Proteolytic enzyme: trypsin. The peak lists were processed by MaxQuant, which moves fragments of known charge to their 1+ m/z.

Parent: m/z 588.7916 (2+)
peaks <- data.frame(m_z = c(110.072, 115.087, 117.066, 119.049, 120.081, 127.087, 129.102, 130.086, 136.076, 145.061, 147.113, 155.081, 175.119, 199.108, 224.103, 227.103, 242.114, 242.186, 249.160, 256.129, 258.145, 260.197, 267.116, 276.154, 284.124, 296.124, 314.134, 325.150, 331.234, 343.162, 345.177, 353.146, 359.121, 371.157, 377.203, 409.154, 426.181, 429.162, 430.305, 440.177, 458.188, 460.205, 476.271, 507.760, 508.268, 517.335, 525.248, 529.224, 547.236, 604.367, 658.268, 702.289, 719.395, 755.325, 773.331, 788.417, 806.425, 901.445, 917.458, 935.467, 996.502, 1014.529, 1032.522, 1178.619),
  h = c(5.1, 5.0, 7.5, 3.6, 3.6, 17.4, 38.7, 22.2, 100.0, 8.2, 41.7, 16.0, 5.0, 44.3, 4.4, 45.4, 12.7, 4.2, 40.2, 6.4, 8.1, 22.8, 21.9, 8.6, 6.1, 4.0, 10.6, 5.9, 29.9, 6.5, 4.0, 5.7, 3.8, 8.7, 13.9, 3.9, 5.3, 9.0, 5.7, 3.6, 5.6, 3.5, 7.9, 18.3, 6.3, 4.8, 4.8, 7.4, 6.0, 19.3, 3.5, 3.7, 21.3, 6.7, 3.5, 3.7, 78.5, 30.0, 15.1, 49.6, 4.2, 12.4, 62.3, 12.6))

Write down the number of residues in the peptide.
It has 12 residues.

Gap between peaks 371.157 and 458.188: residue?
The match is serine (S): gap 87.031, residue mass 87.032.

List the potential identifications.
SGPESDSSVALK (confident)

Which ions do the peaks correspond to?
117.066: a2, 127.087: internal GP-CO, 129.102: y1-H2O, 130.086: y1-NH3, 145.061: b2, 147.113: y1, 155.081: internal GP, 199.108: internal PE-CO, 224.103: b3-H2O, 227.103: internal PE, 242.114: b3, 242.186: y2-H2O, 258.145: internal SVA, 260.197: y2, 284.124: internal GPE, 296.124: internal PES-H2O, 314.134: internal PES, 331.234: y3, 343.162: a4, 345.177: internal SSVA, 353.146: b4-H2O, 371.157: b4, 429.162: internal PESD, 430.305: y4, 440.177: b5-H2O, 458.188: b5, 507.760: y10-H2O^2+, 517.335: y5, 604.367: y6, 719.395: y7, 788.417: y8-H2O, 806.425: y8, 917.458: y9-H2O, 935.467: y9, 1032.522: y10